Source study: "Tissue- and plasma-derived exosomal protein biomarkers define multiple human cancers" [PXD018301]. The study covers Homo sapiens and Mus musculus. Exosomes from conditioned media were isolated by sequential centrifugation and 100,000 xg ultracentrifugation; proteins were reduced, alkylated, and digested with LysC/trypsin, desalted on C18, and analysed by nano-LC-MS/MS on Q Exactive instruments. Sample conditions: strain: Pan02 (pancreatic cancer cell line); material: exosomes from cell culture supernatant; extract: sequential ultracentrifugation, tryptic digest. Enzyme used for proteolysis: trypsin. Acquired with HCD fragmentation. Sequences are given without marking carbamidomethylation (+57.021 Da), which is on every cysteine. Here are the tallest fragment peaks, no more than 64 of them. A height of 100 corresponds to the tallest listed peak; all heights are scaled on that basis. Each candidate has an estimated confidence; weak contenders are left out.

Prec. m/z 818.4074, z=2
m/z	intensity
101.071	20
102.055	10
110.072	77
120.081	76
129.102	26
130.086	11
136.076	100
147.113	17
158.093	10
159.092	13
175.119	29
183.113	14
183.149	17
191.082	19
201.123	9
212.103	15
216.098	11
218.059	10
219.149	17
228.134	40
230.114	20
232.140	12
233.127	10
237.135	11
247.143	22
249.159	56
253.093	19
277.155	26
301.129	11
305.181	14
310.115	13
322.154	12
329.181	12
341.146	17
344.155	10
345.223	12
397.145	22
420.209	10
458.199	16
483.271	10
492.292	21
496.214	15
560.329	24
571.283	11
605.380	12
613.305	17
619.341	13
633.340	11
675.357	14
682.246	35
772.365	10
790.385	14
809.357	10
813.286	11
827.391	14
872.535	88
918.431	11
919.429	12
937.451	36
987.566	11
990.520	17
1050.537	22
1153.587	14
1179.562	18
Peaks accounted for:
| m/z | ion |
|---|---|
| 147.11 | y1 |
| 560.33 | y4 |
| 675.36 | y5 |
| 790.39 | y6 |
| 937.45 | y7 |
| 1050.54 | y8 |
| 228.13 | b2 |
| 329.18 | b3 |
| 129.10 | y1-H2O |
| 130.09 | y1-NH3 |
| 772.37 | y6-H2O |
| 344.16 | internal NTQ |
| 101.07 | Imm-Q |
| 102.06 | Imm-E |
| 120.08 | Imm-F |
| 159.09 | Imm-W |
Match: LNTQEIFDDWARK, probability 0.99
Mods: none | Formula: C73H110N20O23 | Calculated monoisotopic mass: 1634.8053 Da | Mass error: -3.1 ppm | Bonds covered: 8 of 12 | Measured neutral mass: 1634.800 Da | Order taken from the database: L1-N2, Q4-E5, W10-R12